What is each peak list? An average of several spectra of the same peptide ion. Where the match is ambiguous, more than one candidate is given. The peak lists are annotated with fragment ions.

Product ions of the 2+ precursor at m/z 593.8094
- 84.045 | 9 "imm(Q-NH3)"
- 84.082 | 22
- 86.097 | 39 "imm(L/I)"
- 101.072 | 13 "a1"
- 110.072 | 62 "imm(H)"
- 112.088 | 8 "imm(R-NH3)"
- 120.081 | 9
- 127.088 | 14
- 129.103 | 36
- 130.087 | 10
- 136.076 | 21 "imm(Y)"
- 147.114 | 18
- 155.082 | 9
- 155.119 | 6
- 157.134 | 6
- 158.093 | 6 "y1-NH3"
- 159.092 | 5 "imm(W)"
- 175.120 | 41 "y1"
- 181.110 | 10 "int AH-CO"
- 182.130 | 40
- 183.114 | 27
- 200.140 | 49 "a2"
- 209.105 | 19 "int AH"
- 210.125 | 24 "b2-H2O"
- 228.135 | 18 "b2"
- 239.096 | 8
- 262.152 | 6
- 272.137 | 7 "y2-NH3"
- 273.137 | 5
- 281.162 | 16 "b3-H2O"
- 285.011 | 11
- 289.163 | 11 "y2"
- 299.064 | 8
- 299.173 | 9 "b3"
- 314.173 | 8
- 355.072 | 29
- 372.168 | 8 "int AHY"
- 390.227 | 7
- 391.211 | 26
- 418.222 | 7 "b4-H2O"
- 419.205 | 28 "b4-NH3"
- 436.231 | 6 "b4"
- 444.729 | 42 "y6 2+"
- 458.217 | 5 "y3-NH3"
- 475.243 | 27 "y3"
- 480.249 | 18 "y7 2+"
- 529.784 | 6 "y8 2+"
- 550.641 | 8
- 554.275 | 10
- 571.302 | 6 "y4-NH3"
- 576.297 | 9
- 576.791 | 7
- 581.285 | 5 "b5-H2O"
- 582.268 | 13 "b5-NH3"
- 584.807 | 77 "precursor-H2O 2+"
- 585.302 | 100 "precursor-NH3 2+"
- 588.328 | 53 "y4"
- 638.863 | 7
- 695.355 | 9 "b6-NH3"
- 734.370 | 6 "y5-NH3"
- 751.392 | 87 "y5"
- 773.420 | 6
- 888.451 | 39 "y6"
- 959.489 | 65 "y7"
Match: QVAHYLWNR
Chance of being right: 99%
Elemental formula: C55H79N17O13
Calculated mass: 1185.6043 Da
Explained intensity: 73%
Bonds covered: 8 of 8
From protein: tRNA sulfurtransferase (thiI, P77718)
Residues: 222-230
Organism: Escherichia coli

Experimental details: Taxon: Escherichia coli. The peptide ions were fragmented by HCD.